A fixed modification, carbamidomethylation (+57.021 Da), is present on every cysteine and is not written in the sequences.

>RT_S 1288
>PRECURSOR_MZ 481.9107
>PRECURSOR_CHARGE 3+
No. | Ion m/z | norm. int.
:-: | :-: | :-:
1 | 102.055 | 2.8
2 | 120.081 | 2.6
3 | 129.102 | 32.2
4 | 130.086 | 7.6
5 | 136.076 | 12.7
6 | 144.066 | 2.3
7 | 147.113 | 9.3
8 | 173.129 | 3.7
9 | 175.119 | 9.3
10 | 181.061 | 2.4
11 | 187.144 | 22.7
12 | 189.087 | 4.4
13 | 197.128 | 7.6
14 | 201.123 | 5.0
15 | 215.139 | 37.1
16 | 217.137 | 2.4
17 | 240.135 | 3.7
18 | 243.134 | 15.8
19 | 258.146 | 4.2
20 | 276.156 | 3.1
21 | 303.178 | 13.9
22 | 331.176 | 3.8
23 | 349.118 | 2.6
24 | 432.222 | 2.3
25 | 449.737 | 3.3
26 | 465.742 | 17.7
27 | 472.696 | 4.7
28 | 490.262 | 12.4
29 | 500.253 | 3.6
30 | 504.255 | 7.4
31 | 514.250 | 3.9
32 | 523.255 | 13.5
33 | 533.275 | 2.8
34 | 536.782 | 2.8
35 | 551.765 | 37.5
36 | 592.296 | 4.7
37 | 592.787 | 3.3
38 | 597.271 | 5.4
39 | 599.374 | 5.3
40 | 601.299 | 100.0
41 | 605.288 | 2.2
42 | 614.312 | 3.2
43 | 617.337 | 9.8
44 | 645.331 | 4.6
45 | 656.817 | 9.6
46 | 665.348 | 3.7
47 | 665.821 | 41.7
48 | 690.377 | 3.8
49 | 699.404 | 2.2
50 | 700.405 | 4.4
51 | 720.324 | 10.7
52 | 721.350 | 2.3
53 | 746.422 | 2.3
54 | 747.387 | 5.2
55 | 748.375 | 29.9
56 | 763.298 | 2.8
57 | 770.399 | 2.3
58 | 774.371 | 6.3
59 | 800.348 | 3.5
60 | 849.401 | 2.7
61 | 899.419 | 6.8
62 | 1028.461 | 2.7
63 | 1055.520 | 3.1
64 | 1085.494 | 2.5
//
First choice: LEVGDREGGVEQR
Estimated probability: 99%
PTMs: none | Elemental formula: C58H98N20O23 | Explained intensity: 54% | Bonds covered: 10 of 12 | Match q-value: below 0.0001 | Neutral mass: 1442.710 Da | Order taken from the database: G8-V10
Matched peaks: imm E 102.055; y1 175.119; a2 215.139; b2 243.134; y2 303.178; y3 432.222; y8(2+) 465.742; b5 514.250; y9(2+) 523.255; y10(2+) 551.765; y11-H2O(2+) 592.296; y11-NH3(2+) 592.787; y11(2+) 601.299; y6 645.331; y12-H2O(2+) 656.817; y12(2+) 665.821; y7 774.371; y10-NH3 1085.494

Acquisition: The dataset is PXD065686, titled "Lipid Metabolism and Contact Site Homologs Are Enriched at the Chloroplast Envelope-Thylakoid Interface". Derived from Lathyrus oleraceus. Experimental condition: material: chloroplast membrane fraction; extract: sucrose gradient membrane fraction, in-gel tryptic digest. Enzyme used for proteolysis: trypsin. Measurements were performed with Orbitrap Eclipse as the instrument.